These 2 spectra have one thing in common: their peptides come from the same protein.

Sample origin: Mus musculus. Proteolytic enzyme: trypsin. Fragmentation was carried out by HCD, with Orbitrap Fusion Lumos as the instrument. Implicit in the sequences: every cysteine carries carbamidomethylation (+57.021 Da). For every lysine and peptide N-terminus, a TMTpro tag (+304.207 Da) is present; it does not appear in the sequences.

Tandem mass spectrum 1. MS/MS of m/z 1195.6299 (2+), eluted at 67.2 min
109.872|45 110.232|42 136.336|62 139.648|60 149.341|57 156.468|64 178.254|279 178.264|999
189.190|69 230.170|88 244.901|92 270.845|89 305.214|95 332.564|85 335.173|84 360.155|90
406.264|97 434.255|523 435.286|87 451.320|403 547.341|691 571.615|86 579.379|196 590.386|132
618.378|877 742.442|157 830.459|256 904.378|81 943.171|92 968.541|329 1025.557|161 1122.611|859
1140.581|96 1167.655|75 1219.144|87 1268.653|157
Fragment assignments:
| m/z | ion |
|---|---|
| 451.320 | y1 +K |
| 579.379 | y2 +Q |
| 742.442 | y3 +Y |
| 968.541 | y5 +PE |
| 1025.557 | y6 +G |
| 1122.611 | y7 +P |
| 434.255 | b1 +E |
| 547.341 | b2 +L |
| 618.378 | b3 +A |
| 830.459 | b5 +PD |
| 1140.581 | b7 +FY |
| 1268.653 | b8 +Q |
| 406.264 | a1 |
| 590.386 | a3 |
| 360.155 | int(PDF) |
| 305.214 | tag ion |
Peptide call: ELAPDFYQPGPEYQK
Conf.: confident
Also possible: none close

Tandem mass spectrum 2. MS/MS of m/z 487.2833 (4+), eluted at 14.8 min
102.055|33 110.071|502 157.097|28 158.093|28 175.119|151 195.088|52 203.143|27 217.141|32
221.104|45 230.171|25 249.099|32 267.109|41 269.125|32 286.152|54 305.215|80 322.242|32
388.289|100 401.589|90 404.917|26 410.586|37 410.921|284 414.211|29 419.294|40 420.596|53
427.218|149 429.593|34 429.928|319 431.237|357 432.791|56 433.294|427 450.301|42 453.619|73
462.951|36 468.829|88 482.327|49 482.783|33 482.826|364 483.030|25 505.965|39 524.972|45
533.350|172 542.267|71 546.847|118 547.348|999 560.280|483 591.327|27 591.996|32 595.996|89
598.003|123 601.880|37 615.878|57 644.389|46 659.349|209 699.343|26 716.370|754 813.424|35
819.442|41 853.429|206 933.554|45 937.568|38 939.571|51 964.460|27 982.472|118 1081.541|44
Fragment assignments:
| m/z | ion |
|---|---|
| 175.119 | y1 +R |
| 431.237 | y4 +GAQ |
| 560.280 | y5 +E |
| 659.349 | y6 +V |
| 716.370 | y7 +G |
| 853.429 | y8 +H |
| 427.218 | y8²⁺ |
| 982.472 | y9 +E |
| 1081.541 | y10 +V |
| 433.294 | b2²⁺ +QK |
| 482.826 | b3²⁺ +V |
| 547.348 | b4²⁺ +E |
| 615.878 | b5²⁺ +H |
| 410.921 | b5³⁺ |
| 644.389 | b6²⁺ +G |
| 429.928 | b6³⁺ |
| 462.951 | b7³⁺ +V |
| 505.965 | b8³⁺ +E |
| 524.972 | b9³⁺ +G |
| 158.093 | y1-NH3 |
| 286.152 | y2-NH3 |
| 414.211 | y4-NH3 |
| 542.267 | y5-H2O |
| 699.343 | y7-NH3 |
| 964.460 | y9-H2O |
| 482.783 | p-H2O⁴⁺ |
| 483.030 | p-NH3⁴⁺ |
| 157.097 | int(GV) |
| 195.088 | int(HG) |
| 249.099 | int(EH-H2O) |
| 267.109 | int(EH) |
| 102.055 | imm(E) |
| 110.071 | imm(H) |
| 305.215 | tag ion |
Peptide call: QKVEHGVEGAQR
Conf.: confident
Also possible: none close

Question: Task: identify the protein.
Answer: Junctophilin-2 (Jph2, Q9ET78).

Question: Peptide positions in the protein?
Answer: QKVEHGVEGAQR (358-369), ELAPDFYQPGPEYQK (415-429).

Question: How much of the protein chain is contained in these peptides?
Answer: Of the 696 residues in the protein, the peptides cover 27, or 4%.